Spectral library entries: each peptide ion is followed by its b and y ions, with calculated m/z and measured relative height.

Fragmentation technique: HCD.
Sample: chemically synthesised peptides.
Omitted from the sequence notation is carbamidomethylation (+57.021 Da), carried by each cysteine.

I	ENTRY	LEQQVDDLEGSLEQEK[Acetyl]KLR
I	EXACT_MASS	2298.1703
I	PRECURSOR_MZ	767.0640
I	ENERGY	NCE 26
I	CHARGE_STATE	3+
175.119/3 y1
243.134/23 b2
288.203/2 y2
371.193/12 b3
416.298/3 y3
422.256/1 y6²⁺
499.251/9 b4
543.319/1 y8²⁺
586.404/2 y4
586.835/2 y9²⁺
598.320/6 b5
615.346/19 y10²⁺
679.867/15 y11²⁺
715.446/3 y5
736.409/19 y12²⁺
793.923/22 y13²⁺
843.505/5 y6
851.436/100 y14²⁺
900.971/83 y15²⁺
965.000/52 y16²⁺
972.547/6 y7
1029.029/41 y17²⁺
1085.631/3 y8
1093.550/10 y18²⁺
1172.663/3 y9
1229.685/9 y10
1358.727/3 y11

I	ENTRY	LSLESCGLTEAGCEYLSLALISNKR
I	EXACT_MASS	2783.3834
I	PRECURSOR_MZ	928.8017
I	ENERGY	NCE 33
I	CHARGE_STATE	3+
175.119/40 y1
201.123/44 b2
303.214/5 y2
314.207/6 b3
401.251/5 y7²⁺
417.257/8 y3
443.250/9 b4
501.309/9 y9²⁺
504.289/69 y4
617.373/49 y5
730.457/52 y6
747.334/5 b7
801.494/72 y7
812.430/10 y14²⁺
847.948/17 y15²⁺
860.418/6 b8
912.470/14 y16²⁺
914.578/41 y8
962.993/24 y17²⁺
1001.610/100 y9
1019.536/7 y18²⁺
1048.046/10 y19²⁺
1114.694/50 y10
1128.062/7 y20²⁺
1171.578/19 y21²⁺
1277.758/31 y11
1406.800/16 y12
1566.831/9 y13
1623.852/28 y14
1694.889/15 y15
1924.980/5 y17

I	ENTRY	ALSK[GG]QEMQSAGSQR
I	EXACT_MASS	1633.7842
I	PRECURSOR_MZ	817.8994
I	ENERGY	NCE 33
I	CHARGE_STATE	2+
175.119/11 y1
185.128/8 b2
447.231/33 y4
514.298/9 b4
518.268/21 y5
605.300/54 y6
642.357/6 b5
682.323/19 y11²⁺
725.839/14 y12²⁺
733.359/42 y7
864.399/70 y8
993.442/81 y9
1121.500/100 y10
1363.638/12 y11
1450.670/12 y12

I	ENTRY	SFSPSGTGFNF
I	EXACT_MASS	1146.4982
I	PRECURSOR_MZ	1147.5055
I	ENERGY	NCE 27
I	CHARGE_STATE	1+
235.108/2 b2
280.129/7 y2
322.140/4 b3
427.198/2 y3
484.219/1 y4
563.246/3 b6
585.267/5 y5
642.288/11 y6
664.294/9 b7
721.315/6 b8
729.320/4 y7
826.373/100 y8
868.384/13 b9
913.405/32 y9
982.427/6 b10

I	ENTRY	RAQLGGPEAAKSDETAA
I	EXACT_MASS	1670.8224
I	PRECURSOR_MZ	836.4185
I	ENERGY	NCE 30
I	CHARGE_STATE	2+
356.204/4 b3
405.217/9 b8²⁺
469.288/13 b4
526.310/13 b5
583.331/22 b6
583.817/17 b12²⁺
641.331/43 b13²⁺
705.852/26 b14²⁺
721.336/22 y7
756.376/22 b15²⁺
791.895/22 b16²⁺
792.373/35 y8
809.426/39 b8
863.411/9 y9
880.464/43 b9
951.501/100 b10
1079.596/26 b11

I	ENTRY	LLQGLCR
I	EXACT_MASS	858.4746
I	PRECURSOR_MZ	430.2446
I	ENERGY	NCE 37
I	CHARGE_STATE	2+
175.119/48 y1
227.175/11 b2
335.150/32 y2
448.234/12 y3
505.255/93 y4
633.314/100 y5
746.398/29 y6

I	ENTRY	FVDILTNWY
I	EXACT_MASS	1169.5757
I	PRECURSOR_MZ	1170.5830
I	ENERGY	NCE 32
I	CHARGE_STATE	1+
247.144/18 b2
362.171/100 b3
368.160/12 y2
475.255/27 b4
482.203/1 y3
588.339/5 b5
689.387/4 b6
803.430/1 b7
989.509/2 b8

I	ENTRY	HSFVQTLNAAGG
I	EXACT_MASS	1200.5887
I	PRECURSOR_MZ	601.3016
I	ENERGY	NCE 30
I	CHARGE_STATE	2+
133.061/13 y2
204.098/12 y3
225.098/5 b2
275.135/4 y4
350.674/13 b6²⁺
372.167/3 b3
389.178/3 y5
407.216/18 b7²⁺
464.238/18 b8²⁺
471.235/13 b4
499.756/100 b9²⁺
535.275/1 b10²⁺
563.786/1 b11²⁺
599.294/20 b5
700.341/24 b6
813.425/16 b7
927.468/18 b8
998.505/17 b9
1069.542/2 b10

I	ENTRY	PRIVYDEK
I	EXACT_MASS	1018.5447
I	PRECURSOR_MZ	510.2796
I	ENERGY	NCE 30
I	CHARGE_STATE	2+
147.113/20 y1
254.161/5 b2
276.155/45 y2
367.245/1 b3
372.706/3 b6²⁺
391.182/3 y3
437.227/1 b7²⁺
466.314/7 b4
554.246/3 y4
629.377/6 b5
653.314/1 y5
744.404/100 b6
766.398/3 y6
873.446/22 b7